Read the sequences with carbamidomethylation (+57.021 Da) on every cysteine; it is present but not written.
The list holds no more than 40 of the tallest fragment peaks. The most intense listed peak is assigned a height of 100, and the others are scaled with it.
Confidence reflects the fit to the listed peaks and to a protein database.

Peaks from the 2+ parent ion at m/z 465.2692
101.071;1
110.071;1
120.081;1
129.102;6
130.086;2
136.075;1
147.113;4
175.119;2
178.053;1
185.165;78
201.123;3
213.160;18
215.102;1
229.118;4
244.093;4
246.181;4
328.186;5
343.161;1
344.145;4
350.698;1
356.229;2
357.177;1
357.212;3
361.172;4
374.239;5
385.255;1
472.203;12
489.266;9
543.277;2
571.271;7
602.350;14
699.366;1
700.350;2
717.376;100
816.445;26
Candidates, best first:
#1 LVDLDQVK (prob. 99%)
Modified residues: none; Calculated monoisotopic mass: 928.5229 Da; Error: +1.0 ppm; Matched intensity: 94%; Cleavages seen: 7 of 7; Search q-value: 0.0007; Order not fixed by the main ion series: none
Assigned peaks: y1 147.113, y2 246.181, y3 374.239, y4 489.266, y5 602.350, y6 717.376, y7 816.445, b2 213.160, b3 328.186, y1-H2O 129.102, y1-NH3 130.086, y3-H2O 356.229, y3-NH3 357.212, y6-H2O 699.366, y6-NH3 700.350, a2 185.165, internal DL-CO 201.123, internal VD 215.102, internal DL 229.118, internal DQ 244.093, internal DQV 343.161, internal DLD 344.145, internal LDQ 357.177, internal DLDQ 472.203, imm Q 101.071

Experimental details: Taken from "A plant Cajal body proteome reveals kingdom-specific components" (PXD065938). The sample originates from Nicotiana benthamiana. The sample: material: leaf nuclear fractions and isolated Cajal bodies; extract: fluorescence-activated sorted nuclei and particles, crosslink reversed; method: label-free, Orbitrap Exploris 480, top20 HCD; pooled peak list. Protein digestion was performed with trypsin. The software merged each recognised isotope cluster into one peak at charge 1.